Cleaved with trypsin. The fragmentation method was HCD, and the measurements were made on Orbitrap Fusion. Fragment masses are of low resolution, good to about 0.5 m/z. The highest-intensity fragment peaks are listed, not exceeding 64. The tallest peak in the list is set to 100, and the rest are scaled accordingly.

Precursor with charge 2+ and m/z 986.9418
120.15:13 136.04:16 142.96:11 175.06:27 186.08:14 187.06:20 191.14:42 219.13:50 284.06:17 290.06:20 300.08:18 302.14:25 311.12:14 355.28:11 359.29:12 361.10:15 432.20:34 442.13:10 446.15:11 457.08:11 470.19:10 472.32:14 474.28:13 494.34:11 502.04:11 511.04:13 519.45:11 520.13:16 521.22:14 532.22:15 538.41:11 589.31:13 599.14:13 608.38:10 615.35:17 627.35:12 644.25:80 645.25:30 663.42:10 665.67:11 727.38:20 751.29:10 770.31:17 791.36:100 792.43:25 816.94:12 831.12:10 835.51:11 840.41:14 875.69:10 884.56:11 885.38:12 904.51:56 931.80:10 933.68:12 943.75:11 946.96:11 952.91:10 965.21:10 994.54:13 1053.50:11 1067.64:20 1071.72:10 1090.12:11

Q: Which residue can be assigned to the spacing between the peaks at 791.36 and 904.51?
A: The distance between the peaks is 113.15, which fits the residue mass of leucine or isoleucine (L/I), 113.08.

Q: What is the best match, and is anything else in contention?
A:
#1 AFADDPAMSYIFPDAADR | 99%

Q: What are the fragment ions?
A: 120.15 imm. F | 136.04 imm. Y | 175.06 y(1)+ | 191.14 a(2)+ | 219.13 b(2)+ | 290.06 y(2)+ or b(3)+ | 361.10 y(3)+ | 432.20 y(4)+ | 520.13 b(5)+ | 599.14 b(6)-H2O+ | 644.25 y(6)+ | 645.25 y(6)+ iso1 | 727.38 y(13)++ | 791.36 y(7)+ | 792.43 y(7)+ iso1 | 904.51 y(8)+

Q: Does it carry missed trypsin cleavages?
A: Missed sites: 0.

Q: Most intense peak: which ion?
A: m/z 791.36 = y(7)+; the last 7 residues (FPDAADR), charge 1+.

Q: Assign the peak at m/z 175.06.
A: The signal at m/z 175.06 corresponds to y(1)+, namely the last residue (R), charge 1+.